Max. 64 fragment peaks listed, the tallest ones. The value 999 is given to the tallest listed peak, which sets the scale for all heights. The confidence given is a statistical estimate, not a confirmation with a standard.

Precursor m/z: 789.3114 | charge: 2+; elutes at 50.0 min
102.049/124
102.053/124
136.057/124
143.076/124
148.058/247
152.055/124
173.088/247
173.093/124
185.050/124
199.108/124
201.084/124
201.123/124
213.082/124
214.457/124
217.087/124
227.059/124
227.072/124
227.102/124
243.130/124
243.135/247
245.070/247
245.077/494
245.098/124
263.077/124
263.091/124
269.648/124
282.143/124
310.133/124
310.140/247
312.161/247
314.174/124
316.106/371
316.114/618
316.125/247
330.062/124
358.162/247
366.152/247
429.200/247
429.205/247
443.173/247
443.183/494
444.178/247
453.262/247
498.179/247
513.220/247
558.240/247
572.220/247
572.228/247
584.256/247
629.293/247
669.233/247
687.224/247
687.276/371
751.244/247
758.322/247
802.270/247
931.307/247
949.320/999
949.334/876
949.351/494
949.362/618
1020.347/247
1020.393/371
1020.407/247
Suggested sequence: AEDLEAPTEDEDDE, secure, 99%
Elemental formula: C62H92N14O34
Theoretical neutral mass: 1576.5900 Da
Share of listed intensity explained: 29%
Backbone bonds with an ion: 7 of 13
Source protein: Uncharacterized protein (CHLRE_12g496700v5, A8JGN2)
Organism: Chlamydomonas reinhardtii
Residues whose order the peaks leave open: A1-E2, P7-D12
Peak assignments: 102.053: imm(E); 148.058: y1; 173.093: a2; 201.084: b2; 245.077: y2-H2O; 263.091: y2; 316.114: b3; 358.162: int EDL; 429.200: b4; 443.173: int PTED; 558.240: b5; 572.220: int PTEDE; 931.307: y8-H2O; 949.320: y8; 1020.347: y9

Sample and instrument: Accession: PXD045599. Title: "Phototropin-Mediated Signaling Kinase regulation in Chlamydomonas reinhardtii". Organism(s): Chlamydomonas reinhardtii. Phosphoproteomics of Chlamydomonas reinhardtii wild type and phototropin mutant cells to find kinases in the phototropin signaling pathway. Cells were dark acclimated and then exposed to blue light. For digestion, trypsin was used. Spectrometer: TripleTOF 5600.